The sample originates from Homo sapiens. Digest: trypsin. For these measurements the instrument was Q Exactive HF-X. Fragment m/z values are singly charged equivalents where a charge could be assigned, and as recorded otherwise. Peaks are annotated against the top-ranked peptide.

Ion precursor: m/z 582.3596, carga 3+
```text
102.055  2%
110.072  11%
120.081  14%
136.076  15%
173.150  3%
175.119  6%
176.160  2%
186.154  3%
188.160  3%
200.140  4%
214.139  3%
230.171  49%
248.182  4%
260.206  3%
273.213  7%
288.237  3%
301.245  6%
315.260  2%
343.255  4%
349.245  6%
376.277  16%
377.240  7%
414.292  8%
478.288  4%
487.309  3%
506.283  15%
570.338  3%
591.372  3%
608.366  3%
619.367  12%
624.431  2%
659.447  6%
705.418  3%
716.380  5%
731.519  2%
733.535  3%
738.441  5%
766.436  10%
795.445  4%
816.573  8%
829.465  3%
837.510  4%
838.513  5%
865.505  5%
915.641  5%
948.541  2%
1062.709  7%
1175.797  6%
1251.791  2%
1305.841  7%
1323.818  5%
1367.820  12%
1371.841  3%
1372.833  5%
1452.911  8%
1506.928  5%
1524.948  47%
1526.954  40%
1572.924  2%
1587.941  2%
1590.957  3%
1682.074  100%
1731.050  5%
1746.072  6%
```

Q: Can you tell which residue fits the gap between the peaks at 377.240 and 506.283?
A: With a residue mass of 129.043, glutamate (E) matches the gap of 129.043.

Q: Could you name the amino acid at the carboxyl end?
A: Residue: lysine (K).

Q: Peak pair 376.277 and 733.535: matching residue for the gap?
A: A gap of 357.258 fits lysine (K) with a TMT 6/10/11-plex tag, residue mass 357.258.

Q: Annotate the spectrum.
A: 376.277 is y1+, 733.535 is y2+, 377.240 is b1+, 506.283 is b2+, 619.367 is b3+, 766.436 is b4+, 865.505 is b5+, 816.573 is y3-CH4SO+, 915.641 is y4-CH4SO+, 1062.709 is y5-CH4SO+, 1175.797 is y6-CH4SO+, 948.541 is b6-CH4SO+, 349.245 is a1+, 478.288 is a2+, 591.372 is a3+, 738.441 is a4+, 837.510 is a5+, 102.055 is E immonium, 120.081 is F immonium, 230.171 is cleaved tag

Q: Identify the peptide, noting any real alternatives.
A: (+229.16)-FELFVM(+15.99)K(+229.16)K(+229.16)
Confidence: 0.99
Also possible: none found

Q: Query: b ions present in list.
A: b1, b2, b3, b4 and b5.

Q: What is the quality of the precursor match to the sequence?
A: The theoretical m/z is 582.3595, which gives an error of +0.2 ppm.

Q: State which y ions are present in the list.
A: y1 and y2.